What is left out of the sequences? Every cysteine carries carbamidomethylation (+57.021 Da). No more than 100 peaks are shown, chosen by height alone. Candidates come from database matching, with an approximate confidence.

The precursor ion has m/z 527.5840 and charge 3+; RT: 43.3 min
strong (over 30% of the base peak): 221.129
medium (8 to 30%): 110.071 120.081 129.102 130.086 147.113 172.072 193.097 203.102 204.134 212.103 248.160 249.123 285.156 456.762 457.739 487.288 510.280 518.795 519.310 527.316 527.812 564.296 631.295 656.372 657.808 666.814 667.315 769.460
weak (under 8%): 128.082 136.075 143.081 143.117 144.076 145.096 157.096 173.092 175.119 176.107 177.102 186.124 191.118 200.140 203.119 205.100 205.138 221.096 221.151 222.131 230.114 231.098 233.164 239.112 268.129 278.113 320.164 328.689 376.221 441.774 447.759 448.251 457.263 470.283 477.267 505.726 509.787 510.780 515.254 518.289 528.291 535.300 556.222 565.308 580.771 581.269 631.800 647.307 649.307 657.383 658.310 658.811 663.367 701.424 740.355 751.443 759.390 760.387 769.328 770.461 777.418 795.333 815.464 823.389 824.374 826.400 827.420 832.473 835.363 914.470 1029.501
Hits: {"TFATMDHNVSTQTK": 0.99}
Molecular formula: C66H105N19O24S; Error: +0.1 ppm; Intensity explained: 49%; Backbone bonds with an ion: 13 of 13; Observed mass: 1579.730 Da; Residues the ladder does not order: none
Marked peaks: y1 = 147.11 | y2 = 248.16 | y3 = 376.22 | y4 = 477.27 | y5 = 564.30 | y6 = 663.37 | y7 = 777.42 | y8 = 914.47 | y8²⁺ = 457.74 | y9 = 1029.50 | y9²⁺ = 515.25 | y10²⁺ = 580.77 | y11²⁺ = 631.30 | y12²⁺ = 666.81 | y13²⁺ = 740.36 | b2 = 249.12 | b3 = 320.16 | y1-H2O = 129.10 | y1-NH3 = 130.09 | y7-H2O = 759.39 | y12-H2O²⁺ = 657.81 | a2 = 221.13 | internal AT-CO = 145.10 | internal AT = 173.09 | internal TQ-H2O = 212.10 | internal TQ = 230.11 | imm H = 110.07 | imm F = 120.08 | a2+i = 222.13 | y10²⁺+i = 581.27 | y11²⁺+i = 631.80 | y12-H2O²⁺+i = 658.31 | y12-H2O²⁺+2i = 658.81 | y12²⁺+i = 667.32 | y7-H2O+i = 760.39
Likely co-fragmented peptide: NGIIHTTIGK (2+, m/z 527.31): b2 = 172.07 | y2 = 204.13 | b3 = 285.16 | b5 = 535.30 | y6 = 656.37 | y7 = 769.46

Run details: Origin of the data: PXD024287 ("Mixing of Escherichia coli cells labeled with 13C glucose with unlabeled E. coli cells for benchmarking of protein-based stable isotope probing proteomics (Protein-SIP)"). Sample: Escherichia coli. The sample: strain: K-12; material: cell pellet; medium: M9 minimal medium with glucose. The proteins were cleaved with trypsin. MS instrument: Q Exactive Plus | fragmentation: HCD.